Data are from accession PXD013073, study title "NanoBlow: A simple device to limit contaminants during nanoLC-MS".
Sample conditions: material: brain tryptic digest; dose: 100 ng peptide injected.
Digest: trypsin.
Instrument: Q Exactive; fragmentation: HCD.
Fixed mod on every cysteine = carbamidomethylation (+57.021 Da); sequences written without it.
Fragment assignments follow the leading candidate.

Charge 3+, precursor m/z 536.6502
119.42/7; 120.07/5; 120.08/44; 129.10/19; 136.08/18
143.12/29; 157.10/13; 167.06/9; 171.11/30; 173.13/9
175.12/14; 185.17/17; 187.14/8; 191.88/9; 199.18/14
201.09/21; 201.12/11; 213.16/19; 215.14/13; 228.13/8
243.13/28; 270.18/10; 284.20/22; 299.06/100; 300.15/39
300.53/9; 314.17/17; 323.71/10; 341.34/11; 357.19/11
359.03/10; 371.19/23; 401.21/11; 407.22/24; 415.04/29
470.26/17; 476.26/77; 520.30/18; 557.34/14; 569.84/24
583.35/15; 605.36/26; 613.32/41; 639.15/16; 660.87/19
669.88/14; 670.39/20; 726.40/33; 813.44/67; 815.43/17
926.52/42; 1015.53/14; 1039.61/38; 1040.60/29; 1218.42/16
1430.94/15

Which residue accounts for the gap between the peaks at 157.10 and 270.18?
The spacing comes out at 113.08. That corresponds to leucine or isoleucine (L/I), residue mass 113.08.

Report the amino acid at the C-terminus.
That is arginine (R).

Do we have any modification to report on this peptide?
No modifications to list.

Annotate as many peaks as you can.
y1 +R 175.12
y4 +PGF 476.26
y5 +H 613.32
y6 +L 726.40
y7 +S 813.44
y7 2+ 407.22
y8 +L 926.52
y9 +L 1039.61
y9 2+ 520.30
y10 2+ +V 569.84
y11 2+ +A 605.36
y12 2+ +E 669.88
b2 +VG 157.10
b3 +L 270.18
b5 +EA 470.26
a2 129.10
int. GL-CO 143.12
int. GL 171.11
int. LS-CO 173.13
int. VL-CO 185.17
int. EA 201.09
int. LS 201.12
int. VL 213.16
int. LE-CO 215.14
int. LE 243.13
int. AVL 284.20
int. GLE 300.15
int. LEA 314.17
int. GLEA 371.19
imm. F 120.08
y12 2+ M+1 670.39

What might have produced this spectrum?
1. VGLEAVLLSLHPGFR (confidence 99%)

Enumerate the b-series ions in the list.
b2, b3 and b5.

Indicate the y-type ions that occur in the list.
y1, y4, y5, y6, y7, y8, y9, y10, y11 and y12.